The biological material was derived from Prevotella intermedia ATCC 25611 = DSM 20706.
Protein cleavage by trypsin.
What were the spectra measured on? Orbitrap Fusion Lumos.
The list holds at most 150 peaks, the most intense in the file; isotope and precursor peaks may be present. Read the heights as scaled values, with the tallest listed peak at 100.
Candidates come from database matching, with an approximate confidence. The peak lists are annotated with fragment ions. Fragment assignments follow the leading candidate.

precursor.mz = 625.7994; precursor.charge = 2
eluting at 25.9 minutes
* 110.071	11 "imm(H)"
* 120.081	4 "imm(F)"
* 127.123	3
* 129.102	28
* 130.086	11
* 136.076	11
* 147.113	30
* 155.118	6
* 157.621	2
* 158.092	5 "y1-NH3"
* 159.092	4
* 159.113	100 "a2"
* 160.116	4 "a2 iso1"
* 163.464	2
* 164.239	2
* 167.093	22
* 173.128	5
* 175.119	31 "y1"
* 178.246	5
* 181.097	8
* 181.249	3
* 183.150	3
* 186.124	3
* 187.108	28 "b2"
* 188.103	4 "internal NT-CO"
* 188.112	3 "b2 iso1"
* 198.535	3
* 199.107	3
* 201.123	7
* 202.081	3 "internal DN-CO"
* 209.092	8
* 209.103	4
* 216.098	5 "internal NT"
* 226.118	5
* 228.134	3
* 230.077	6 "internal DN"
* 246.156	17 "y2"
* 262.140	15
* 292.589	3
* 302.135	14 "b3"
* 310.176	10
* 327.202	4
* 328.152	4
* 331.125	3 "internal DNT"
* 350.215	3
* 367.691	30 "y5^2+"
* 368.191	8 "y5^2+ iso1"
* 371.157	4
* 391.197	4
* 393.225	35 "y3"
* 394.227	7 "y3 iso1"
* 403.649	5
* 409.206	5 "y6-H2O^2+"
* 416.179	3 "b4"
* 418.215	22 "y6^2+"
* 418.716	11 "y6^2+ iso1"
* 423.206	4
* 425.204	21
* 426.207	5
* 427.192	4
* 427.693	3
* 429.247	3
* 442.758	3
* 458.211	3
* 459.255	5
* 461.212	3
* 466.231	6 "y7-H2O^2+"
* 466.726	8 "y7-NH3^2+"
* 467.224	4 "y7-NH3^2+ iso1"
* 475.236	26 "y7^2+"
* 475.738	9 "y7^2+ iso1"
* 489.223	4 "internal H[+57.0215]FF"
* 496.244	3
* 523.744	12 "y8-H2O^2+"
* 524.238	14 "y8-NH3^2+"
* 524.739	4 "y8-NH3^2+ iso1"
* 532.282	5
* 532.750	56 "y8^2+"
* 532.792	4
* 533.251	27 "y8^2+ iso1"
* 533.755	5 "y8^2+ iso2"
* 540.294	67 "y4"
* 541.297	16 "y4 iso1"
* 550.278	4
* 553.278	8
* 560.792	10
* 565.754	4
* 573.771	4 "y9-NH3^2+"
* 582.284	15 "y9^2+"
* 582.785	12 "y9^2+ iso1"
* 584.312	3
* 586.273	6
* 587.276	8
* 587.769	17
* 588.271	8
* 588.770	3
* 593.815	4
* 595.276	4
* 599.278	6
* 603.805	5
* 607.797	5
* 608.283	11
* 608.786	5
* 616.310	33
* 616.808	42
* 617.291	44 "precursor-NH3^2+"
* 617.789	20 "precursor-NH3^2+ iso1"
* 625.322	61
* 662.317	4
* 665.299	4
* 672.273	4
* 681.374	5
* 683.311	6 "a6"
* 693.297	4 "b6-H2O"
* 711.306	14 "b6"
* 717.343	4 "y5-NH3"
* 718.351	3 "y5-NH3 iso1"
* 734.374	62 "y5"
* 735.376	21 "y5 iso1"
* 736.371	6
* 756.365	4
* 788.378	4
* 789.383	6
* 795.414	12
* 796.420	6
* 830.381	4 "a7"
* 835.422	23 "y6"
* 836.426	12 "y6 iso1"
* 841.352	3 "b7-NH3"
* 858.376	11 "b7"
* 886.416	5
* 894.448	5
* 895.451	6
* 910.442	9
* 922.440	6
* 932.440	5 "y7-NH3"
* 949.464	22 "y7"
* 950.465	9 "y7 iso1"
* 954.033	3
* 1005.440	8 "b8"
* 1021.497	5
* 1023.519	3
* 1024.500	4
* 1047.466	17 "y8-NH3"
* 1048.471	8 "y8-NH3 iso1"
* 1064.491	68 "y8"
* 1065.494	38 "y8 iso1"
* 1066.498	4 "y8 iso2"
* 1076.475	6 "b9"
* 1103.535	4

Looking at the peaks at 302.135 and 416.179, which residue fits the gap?
They sit 114.044 apart, and that matches asparagine (N) (residue mass 114.043).

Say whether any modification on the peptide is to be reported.
Yes, the peptide has carbamidomethylation on H6.

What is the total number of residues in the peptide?
10 residues long.

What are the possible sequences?
* SVDNTH[+57.0215]FFAR - 90%

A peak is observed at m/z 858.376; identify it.
Peak at m/z 858.376, assigned b7: the first 7 residues (SVDNTHF), charge 1+.